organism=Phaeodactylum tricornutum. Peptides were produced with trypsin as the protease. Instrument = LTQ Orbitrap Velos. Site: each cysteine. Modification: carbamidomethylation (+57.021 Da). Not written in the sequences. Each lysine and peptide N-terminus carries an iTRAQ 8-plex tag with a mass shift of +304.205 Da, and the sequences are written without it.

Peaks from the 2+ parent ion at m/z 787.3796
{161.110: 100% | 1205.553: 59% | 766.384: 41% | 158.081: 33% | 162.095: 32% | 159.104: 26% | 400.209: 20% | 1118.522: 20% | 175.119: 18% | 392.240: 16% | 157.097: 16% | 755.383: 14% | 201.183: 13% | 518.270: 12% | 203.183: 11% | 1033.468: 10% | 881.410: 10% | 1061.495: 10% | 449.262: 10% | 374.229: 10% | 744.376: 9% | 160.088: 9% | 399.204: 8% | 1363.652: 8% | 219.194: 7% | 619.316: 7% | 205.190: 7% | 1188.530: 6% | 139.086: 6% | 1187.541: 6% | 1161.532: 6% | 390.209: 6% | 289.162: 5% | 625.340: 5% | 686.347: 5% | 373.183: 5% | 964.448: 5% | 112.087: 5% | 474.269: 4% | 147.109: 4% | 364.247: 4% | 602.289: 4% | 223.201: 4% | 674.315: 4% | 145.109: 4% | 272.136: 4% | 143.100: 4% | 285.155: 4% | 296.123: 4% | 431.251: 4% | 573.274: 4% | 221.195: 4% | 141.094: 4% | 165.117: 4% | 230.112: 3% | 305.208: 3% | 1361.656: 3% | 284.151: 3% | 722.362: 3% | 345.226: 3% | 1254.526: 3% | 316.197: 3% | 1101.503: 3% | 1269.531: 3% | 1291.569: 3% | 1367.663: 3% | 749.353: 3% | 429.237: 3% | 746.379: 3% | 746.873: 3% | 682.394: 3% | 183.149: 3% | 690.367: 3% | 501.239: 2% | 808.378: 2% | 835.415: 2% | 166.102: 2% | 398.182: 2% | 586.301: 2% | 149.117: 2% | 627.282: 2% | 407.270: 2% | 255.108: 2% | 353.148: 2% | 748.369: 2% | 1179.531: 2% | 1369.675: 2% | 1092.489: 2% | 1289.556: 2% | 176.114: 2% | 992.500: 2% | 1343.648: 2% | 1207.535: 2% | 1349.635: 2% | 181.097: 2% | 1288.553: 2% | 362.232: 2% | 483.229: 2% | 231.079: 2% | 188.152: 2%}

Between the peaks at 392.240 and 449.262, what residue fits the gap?
Observed difference: 57.022. Matching residue: glycine (G). Residue mass: 57.021.

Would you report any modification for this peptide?
Yes, the peptide bears oxidation on M4.

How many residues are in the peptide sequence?
Its length is 11 residues.

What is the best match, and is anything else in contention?
SGPM(+15.99)DFTQTNR
Reliability: near certain, 99%
Lower-ranked matches: nothing close

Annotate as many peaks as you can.
175.119,y1
289.162,y2
390.209,y3
518.270,y4
619.316,y5
766.384,y6
881.410,y7
392.240,b1
449.262,b2
808.378,b5
272.136,y2-NH3
373.183,y3-NH3
501.239,y4-NH3
602.289,y5-NH3
748.369,y6-H2O
749.353,y6-NH3
964.448,y8-CH4SO
1061.495,y9-CH4SO
1118.522,y10-CH4SO
431.251,b2-H2O
992.500,b7-CH4SO
364.247,a1
755.383,parent-CH4SO++
112.087,immonium R-NH3

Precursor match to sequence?
The calculated m/z equals 787.3827; accordingly, the error equals -4.0 ppm.

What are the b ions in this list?
b1, b2 and b5.

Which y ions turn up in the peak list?
y1, y2, y3, y4, y5, y6 and y7.